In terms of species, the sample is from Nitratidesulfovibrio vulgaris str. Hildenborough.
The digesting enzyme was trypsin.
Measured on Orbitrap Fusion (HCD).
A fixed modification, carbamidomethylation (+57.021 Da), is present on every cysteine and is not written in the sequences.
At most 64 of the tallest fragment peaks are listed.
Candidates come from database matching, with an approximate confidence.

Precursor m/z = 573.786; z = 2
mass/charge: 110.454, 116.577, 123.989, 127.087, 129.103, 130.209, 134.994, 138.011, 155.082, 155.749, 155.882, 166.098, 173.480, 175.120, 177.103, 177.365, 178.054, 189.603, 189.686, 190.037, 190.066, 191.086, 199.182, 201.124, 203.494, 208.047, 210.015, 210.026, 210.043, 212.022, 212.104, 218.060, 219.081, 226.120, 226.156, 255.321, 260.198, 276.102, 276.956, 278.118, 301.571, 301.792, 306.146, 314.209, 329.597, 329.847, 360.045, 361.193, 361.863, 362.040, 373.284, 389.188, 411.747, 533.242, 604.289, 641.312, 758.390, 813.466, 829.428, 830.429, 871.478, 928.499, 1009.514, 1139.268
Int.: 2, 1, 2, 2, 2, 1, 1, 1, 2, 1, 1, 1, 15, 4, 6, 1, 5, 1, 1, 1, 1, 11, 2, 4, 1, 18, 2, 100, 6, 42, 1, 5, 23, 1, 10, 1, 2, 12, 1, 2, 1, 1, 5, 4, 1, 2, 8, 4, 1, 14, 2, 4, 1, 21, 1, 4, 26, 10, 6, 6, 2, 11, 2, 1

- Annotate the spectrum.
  {"y2 +CV": 278.118, "y5 +PTG": 533.242, "y7 +PK": 758.390, "y8 +L": 871.478, "y9 +G": 928.499, "b2 +M[Oxidation]A": 219.081, "b3 +G": 276.102, "b4 +L": 389.188, "b2-CH4SO": 155.082, "b3-CH4SO": 212.104, "a2": 191.086, "a4": 361.193, "internal PKPTGC": 641.312}

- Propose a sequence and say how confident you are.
  M[Oxidation]AGLPKPTGCV
Match confidence: secure, 99%

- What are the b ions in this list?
  b2, b3 and b4.

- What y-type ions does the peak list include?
  y2, y5, y7, y8 and y9.

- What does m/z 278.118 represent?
  m/z 278.118 corresponds to y2, i.e. the last 2 residues (CV), charge 1+.